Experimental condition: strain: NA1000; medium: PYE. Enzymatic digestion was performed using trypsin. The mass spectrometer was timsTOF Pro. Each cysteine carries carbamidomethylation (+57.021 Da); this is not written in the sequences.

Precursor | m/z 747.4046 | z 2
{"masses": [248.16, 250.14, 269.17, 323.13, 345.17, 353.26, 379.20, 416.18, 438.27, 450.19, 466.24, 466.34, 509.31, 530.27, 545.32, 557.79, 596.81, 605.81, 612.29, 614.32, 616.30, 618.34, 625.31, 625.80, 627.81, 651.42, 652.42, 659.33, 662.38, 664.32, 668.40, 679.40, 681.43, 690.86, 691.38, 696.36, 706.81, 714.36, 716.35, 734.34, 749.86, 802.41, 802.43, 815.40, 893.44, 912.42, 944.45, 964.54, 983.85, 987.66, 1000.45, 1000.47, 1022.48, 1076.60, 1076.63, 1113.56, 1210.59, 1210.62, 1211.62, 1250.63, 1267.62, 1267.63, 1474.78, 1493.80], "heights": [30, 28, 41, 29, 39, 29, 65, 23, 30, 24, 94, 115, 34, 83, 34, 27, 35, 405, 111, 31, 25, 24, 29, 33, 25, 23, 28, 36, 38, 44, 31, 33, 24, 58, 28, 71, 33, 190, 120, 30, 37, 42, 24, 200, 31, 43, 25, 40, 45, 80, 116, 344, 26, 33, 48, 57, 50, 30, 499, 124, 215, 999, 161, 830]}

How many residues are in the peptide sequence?
A total of 14 residues.

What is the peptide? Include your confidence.
LLGPIGQTTFSMTK, secure, 99%

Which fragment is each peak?
248.16 is y2 | 379.20 is y3 | 466.24 is y4 | 714.36 is y6 | 815.40 is y7 | 1000.47 is y9 | 1113.56 is y10 | 1210.62 is y11 | 605.81 is y11 2+ | 1267.63 is y12 | 690.86 is y13 2+ | 596.81 is y11-H2O 2+ | 1250.63 is y12-NH3 | 625.31 is y12-H2O 2+ | 625.80 is y12-NH3 2+ | 662.38 is b7-NH3 | 1493.80 is precursor

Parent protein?
TonB-dependent receptor (CCNA_01189, A0A0H3C7B9), residues 489 to 502.

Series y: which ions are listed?
y2, y3, y4, y6, y7, y9, y10, y11, y12 and y13.